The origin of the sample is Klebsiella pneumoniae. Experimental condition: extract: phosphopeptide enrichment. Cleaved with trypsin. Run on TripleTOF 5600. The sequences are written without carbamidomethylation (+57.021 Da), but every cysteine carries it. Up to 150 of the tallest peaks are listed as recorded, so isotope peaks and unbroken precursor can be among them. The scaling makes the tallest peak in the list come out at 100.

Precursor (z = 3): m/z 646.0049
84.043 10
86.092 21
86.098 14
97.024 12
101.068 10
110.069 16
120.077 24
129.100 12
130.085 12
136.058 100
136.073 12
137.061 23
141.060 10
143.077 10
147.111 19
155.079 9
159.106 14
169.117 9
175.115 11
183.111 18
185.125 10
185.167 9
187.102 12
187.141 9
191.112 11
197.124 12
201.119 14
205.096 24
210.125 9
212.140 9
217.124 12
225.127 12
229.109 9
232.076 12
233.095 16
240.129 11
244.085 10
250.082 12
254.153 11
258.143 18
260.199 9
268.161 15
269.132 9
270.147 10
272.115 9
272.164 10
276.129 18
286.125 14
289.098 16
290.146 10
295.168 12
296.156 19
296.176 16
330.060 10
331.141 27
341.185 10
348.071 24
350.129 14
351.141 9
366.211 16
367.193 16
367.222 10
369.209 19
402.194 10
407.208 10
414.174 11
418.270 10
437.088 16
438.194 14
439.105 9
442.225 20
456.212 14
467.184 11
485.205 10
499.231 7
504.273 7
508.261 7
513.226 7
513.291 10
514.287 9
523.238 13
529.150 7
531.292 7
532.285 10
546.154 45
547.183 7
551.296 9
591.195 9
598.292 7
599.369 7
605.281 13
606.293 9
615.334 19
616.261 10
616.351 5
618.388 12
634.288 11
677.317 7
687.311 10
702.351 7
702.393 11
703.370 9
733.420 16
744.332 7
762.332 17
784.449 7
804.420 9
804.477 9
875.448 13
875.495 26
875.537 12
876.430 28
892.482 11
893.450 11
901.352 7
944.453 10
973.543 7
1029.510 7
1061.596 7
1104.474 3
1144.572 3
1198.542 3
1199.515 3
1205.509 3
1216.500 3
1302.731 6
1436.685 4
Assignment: TMACGIAGLSVAADSLSAIK
Estimated confidence: very likely, 90%
Modified residues: only the fixed ones
Theoretical neutral mass: 1934.9805 Da
Precursor mass error: +6.4 ppm
Explained intensity: 14%
Cleavages seen: 11 of 19
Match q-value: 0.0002
Order not shown by the fragments: T1-M2, A3-I6, S10-V11, S15-L16, S17-A18
Fragment matches: 147.111 y1, 260.199 y2, 418.270 y4, 618.388 y6, 733.420 y7, 875.495 y9, 1061.596 y11, 531.292 y11++, 616.351 y13++, 1302.731 y14, 233.095 b2, 762.332 b8, 130.085 y1-NH3, 286.125 b3-H2O, 616.261 b6-H2O, 687.311 b7-H2O, 744.332 b8-H2O, 944.453 b10-H2O, 86.098 Imm-L/I